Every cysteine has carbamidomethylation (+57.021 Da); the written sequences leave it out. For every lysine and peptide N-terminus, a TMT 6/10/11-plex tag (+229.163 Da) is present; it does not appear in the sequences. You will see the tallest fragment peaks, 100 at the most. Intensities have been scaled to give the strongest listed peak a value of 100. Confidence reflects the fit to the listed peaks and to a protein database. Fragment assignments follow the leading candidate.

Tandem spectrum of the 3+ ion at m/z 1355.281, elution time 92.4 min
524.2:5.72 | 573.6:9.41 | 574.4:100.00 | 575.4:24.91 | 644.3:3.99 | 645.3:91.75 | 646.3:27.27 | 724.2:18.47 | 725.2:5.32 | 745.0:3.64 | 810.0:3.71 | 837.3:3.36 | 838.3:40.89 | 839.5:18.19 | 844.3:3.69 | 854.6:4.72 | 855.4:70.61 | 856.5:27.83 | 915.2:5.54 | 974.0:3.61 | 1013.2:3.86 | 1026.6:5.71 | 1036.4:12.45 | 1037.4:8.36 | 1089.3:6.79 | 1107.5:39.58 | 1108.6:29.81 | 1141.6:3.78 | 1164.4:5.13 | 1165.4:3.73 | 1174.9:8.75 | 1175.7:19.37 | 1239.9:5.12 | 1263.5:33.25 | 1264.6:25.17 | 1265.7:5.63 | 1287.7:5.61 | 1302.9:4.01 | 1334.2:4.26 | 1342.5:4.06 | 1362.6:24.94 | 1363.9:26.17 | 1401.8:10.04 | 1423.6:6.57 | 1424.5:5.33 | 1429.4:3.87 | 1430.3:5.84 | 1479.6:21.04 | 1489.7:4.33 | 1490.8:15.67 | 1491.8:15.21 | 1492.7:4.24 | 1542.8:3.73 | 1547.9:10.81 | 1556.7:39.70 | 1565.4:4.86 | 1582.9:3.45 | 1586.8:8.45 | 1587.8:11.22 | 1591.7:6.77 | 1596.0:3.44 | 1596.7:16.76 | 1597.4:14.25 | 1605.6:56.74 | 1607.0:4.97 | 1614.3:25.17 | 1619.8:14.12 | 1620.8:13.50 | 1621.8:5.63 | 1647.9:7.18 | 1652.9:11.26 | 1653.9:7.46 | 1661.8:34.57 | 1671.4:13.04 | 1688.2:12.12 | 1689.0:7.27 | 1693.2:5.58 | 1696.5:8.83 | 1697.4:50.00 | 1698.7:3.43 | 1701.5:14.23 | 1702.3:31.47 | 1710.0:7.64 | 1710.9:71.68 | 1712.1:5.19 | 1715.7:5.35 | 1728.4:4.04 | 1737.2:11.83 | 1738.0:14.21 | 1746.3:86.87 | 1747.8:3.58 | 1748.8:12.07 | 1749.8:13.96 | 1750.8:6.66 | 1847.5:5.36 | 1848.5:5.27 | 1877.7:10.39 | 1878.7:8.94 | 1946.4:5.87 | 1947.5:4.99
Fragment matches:
  574.4 y3
  645.3 y4
  855.4 y6
  1026.6 y8
  1141.6 y9
  1423.6 y11
  1586.8 y12
  1715.7 y13
  1287.7 y20^2
  1479.6 y24^2
  524.2 b2
  724.2 b4
  838.3 b5
  1036.4 b7
  1107.5 b8
  1164.4 b9
  1263.5 b10
  1362.6 b11
  1490.8 b12
  1619.8 b13
  1748.8 b14
  1877.7 b15
  1174.9 b19^2
  1547.9 b25^2
  1605.6 b26^2
  745.0 y12-H3PO4^2
  1698.7 y13-NH3
  1342.5 y21-H2O^2
  1401.8 y23-H3PO4^2
  1430.3 y24-H3PO4^2
  1696.5 b29-H3PO4^2
  1591.7 a13
  575.4 y3 13C
  646.3 y4 13C
  725.2 b4 13C
  856.5 y6 13C
  1037.4 b7 13C
  1108.6 b8 13C
  1165.4 b9 13C
  1264.6 b10 13C
  1424.5 y11 13C
  1491.8 b12 13C
  1620.8 b13 13C
  1749.8 b14 13C
  1878.7 b15 13C
Peptide matches:
  YMAENPTAGVVQEEEEDNLEYDS[+79.9663]DGNPIAPTK (prob. 99%)
Modified residues: phosphorylation on S23
Calculated mass: 4062.8335 Da
Share of listed intensity explained: 56%
Cleavages seen: 21 of 31
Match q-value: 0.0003
Protein match: ATP-dependent RNA helicase DDX42 (DDX42, Q86XP3)
Protein positions: 163-194
Measured neutral mass: 4062.821 Da

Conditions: Taxon: Homo sapiens. The sample: strain: HEK293T; material: cells; extract: phosphopeptide enrichment (Fe-NTA); fraction: 4. Proteolysis was carried out with trypsin. MS2 spectra: CID, acquired on Orbitrap Fusion Lumos. Fragment tolerance: 0.5 m/z.